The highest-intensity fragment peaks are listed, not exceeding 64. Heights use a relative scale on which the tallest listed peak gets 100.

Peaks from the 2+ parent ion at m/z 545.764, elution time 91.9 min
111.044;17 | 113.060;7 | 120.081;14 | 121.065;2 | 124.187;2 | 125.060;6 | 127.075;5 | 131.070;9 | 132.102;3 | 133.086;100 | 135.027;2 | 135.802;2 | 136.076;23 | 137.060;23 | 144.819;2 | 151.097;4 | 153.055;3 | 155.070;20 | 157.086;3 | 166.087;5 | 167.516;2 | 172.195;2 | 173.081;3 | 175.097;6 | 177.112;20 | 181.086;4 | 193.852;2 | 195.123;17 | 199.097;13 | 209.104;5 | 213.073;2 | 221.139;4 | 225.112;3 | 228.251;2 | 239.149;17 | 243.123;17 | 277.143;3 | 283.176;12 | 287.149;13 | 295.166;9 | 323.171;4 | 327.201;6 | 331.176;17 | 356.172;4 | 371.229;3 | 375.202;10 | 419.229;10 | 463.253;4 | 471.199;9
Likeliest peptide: AHFDPEVYL
Certainty: 90%
Elemental formula: C52H71N11O15
Theoretical neutral mass: 1089.5131 Da
Intensity explained: 14%
Backbone bonds with an ion: 5 of 8
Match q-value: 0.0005
Source protein: Vacuolar protein sorting-associated protein 51 homolog (VPS51, Q9UID3)
Position in protein: 66-74
Observed mass: 1089.513 Da
Residues the ladder does not order: A1-H2, P5-V7
Identified fragments: 132.102 = y1, 295.166 = y2, 209.104 = b2, 356.172 = b3, 471.199 = b4, 120.081 = imm F, 136.076 = imm Y

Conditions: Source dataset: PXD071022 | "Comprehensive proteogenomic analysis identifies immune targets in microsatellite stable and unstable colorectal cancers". Source organism: Homo sapiens. Experimental condition: material: primary tumor tissue (colon); clinical group: colorectal adenocarcinoma; extract: HLA class I peptides (W6/32 immunoprecipitation). These are peptides measured without any protease digest. These spectra were measured on Orbitrap Ascend.